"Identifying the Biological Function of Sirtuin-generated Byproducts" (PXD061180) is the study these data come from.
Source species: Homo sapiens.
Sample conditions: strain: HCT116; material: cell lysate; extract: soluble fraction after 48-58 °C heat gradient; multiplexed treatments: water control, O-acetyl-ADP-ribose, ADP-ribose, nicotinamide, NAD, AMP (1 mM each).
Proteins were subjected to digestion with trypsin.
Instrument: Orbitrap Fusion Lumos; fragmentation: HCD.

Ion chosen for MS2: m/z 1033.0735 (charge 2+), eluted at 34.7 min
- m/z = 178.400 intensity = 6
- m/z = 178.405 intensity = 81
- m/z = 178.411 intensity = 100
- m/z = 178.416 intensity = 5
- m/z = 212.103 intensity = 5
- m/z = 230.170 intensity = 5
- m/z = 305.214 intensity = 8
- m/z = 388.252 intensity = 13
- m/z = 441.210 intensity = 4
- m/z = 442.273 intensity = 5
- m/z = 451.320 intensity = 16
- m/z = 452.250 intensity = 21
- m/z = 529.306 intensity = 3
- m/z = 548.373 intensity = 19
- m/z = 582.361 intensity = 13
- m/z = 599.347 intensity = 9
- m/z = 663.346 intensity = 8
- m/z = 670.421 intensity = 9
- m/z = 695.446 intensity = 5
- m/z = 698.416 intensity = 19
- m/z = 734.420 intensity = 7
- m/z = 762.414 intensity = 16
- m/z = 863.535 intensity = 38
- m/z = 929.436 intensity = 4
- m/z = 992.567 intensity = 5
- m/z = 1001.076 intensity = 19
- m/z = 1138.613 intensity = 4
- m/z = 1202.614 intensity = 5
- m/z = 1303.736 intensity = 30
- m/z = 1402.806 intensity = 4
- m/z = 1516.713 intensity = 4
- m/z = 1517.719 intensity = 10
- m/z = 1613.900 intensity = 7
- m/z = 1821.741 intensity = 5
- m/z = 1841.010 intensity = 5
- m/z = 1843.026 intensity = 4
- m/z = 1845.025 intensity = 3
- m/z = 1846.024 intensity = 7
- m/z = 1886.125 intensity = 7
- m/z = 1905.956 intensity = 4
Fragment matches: 451.320: y1, 582.361: y2, 695.446: y3, 863.535: y5, 1303.736: y9, 1402.806: y10, 1613.900: y12, 452.250: b1, 663.346: b3, 762.414: b4, 1202.614: b8, 599.347: b3-64, 698.416: b4-64, 1138.613: b8-64, 734.420: a4, 1001.076: prec-64^2, 441.210: internal PNTQ, 305.214: intact tag
Leading candidate: (tmtpro)-M(ox)PNVPNTQPAIMK(tmtpro)
Estimated confidence: 99%
Monoisotopic mass: 2064.1357 Da
Error: -1.6 ppm
Backbone bonds with an ion: 7 of 12
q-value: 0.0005
Taxon: Homo sapiens